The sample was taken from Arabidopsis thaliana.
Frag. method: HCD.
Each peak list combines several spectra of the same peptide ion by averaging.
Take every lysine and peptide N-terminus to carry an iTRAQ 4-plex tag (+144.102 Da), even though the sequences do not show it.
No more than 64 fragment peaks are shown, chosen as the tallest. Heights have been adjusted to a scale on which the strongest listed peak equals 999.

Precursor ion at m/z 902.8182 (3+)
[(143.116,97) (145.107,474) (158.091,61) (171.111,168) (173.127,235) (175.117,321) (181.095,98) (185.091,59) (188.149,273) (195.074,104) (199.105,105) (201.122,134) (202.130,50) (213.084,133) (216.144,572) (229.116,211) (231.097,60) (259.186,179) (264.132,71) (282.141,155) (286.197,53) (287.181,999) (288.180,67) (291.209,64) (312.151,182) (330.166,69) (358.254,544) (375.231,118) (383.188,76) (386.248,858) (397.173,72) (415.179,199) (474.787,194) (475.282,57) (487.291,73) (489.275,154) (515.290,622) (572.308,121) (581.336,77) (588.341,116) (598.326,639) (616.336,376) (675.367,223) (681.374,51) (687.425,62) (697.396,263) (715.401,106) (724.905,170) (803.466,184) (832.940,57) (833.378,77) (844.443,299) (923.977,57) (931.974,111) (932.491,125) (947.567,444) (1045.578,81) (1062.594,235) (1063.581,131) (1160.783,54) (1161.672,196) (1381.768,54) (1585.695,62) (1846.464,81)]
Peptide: AAVETVEPTTDSSIVDKSVNSIR
Conf.: 0.99
Formula: C109[13C]6H196N30[15N]2O42
Calculated mass: 2705.4327 Da
Share of listed intensity explained: 84%
Cleavages seen: 17 of 22
From protein: Transketolase-1, chloroplastic (TKL-1, Q8RWV0)
Location: 67-89
Order not shown by the fragments: P8-T9, T10-D11, S12-I14, S21-I22
Annotated peaks: 287.181: b2 | 386.248: b3 | 598.326: b5-H2O | 515.290: b4 | 216.144: b1 | 358.254: a3 | 145.107: intact tag | 947.567: y7 | 616.336: b5 | 175.117: y1 | 844.443: b7 | 188.149: a1 | 697.396: b6-H2O | 1062.594: y8 | 173.127: TV-CO internal | 675.367: y6 | 229.116: VE internal | 415.179: PTTD internal | 1161.672: y9 | 312.151: VET-H2O internal | 259.186: a2 | 724.905: y12++ | 171.111: AV internal | 489.275: y4 | 201.122: TV internal | 213.084: ET-H2O internal | 1063.581: y8 isotope | 375.231: y3 | 588.341: y5 | 715.401: b6 | 199.105: PT internal | 181.095: PT-H2O internal | 143.116: AV-CO internal | 1045.578: y8-NH3 | 581.336: y9++ | 487.291: a4 | 330.166: VET internal | 288.180: b2 isotope | 158.091: y1-NH3 | 231.097: ET internal | 832.940: y14++